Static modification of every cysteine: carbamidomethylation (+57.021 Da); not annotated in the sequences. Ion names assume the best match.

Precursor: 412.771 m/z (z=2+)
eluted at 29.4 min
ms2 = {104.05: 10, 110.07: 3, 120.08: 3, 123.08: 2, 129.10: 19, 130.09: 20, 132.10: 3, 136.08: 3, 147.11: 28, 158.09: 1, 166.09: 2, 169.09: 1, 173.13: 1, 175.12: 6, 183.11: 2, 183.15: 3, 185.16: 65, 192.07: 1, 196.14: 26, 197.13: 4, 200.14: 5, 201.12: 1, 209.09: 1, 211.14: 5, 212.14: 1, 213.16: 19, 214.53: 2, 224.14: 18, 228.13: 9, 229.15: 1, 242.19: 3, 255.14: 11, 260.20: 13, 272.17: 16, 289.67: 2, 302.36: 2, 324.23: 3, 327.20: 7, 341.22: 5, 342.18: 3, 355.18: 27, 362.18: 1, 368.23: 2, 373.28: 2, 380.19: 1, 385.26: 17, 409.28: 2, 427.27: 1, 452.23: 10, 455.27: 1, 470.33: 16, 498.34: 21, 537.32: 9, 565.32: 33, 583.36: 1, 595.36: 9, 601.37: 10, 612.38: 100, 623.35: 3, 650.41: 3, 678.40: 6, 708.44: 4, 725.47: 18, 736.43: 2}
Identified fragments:
- y_1 +R, 175.12
- y_2 +P, 272.17
- y_3 +L, 385.26
- y_4 +L, 498.34
- y_5 +N, 612.38
- y_6 +L, 725.47
- b_2 +VL, 213.16
- b_3 +N, 327.20
- y_1-17, 158.09
- y_2-17, 255.14
- y_3-17, 368.23
- y_5-17, 595.36
- y_6-17, 708.44
- a_2, 185.16
- LP-28 internal, 183.15
- LN-28 internal, 200.14
- LP internal, 211.14
- LN internal, 228.13
- LLP internal, 324.23
- LNL internal, 341.22
Proposed sequence: VLNLLPR
P(correct): 0.99
Modified residues: none
Molecular formula: C38H69N11O9
Calculated mass: 823.5280 Da
Matched intensity: 52%
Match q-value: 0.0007
Protein: Ubiquinone biosynthesis O-methyltransferase (ubiG, A0A2S6F036)
Protein positions: 169-175
Taxon: Legionella pneumophila
Observed mass: 823.527 Da
Residues whose order the peaks leave open: none

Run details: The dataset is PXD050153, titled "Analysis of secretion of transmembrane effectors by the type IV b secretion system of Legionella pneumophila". Biological source: Legionella pneumophila. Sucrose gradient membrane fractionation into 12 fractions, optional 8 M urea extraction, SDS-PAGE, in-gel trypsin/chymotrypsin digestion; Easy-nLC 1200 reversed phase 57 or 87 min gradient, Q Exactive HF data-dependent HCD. Proteins were cut into peptides with trypsin. Acquired with HCD fragmentation.